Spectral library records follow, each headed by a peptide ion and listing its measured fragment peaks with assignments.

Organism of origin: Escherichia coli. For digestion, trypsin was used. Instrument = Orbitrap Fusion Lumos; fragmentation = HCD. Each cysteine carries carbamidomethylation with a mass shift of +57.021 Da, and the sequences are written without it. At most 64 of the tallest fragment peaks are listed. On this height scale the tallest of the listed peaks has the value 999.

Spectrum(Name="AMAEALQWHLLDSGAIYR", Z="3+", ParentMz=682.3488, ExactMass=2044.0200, mz_values=[175.091, 178.288, 185.166, 201.088, 203.086, 213.161, 248.140, 256.167, 258.125, 272.125, 274.123, 276.135, 320.125, 331.199, 385.210, 403.166, 433.210, 474.204, 532.278, 544.811, 572.811, 576.290, 579.327, 587.288, 614.991, 615.325, 658.671, 659.005, 662.292, 665.852, 666.357, 673.370, 676.346, 676.680, 706.427, 720.877, 721.373, 729.832, 729.881, 781.387, 786.423, 808.431, 809.434, 811.363, 821.367, 821.942, 822.443, 832.397, 867.905, 877.457, 877.959, 886.463, 892.492, 894.471, 917.440, 921.982, 931.466, 1007.555, 1036.561, 1044.549, 1088.613, 1107.597, 1144.614, 1330.693], intensity_values=[394, 75, 32, 63, 281, 42, 60, 38, 29, 63, 116, 38, 127, 76, 29, 68, 73, 45, 36, 114, 75, 30, 45, 46, 50, 75, 29, 49, 36, 132, 177, 138, 30, 42, 31, 29, 62, 34, 120, 126, 209, 34, 56, 46, 48, 324, 358, 111, 67, 35, 46, 306, 64, 126, 65, 999, 137, 125, 51, 43, 187, 41, 127, 72], ann=["a2", "", "", "AE internal", "b2", "", "", "", "", "AEA internal", "b3", "", "", "", "AEAL internal", "b4", "", "b5", "", "", "y10(2+)", "b10(2+)", "y5", "b6", "y16(3+)", "y16(3+) isotope", "y17(3+)", "y17(3+) isotope", "", "y11(2+)", "y6", "", "precursor-H2O(3+)", "precursor-NH3(3+)", "", "y12-H2O(2+)", "y12-NH3(2+)", "", "y12(2+)", "y7", "y13(2+)", "", "", "", "", "y14(2+)", "y14(2+) isotope", "", "", "", "", "y15(2+)", "", "y8", "", "y16(2+)", "", "y9", "", "", "", "", "y10", "y11"])
Est. probability: 0.99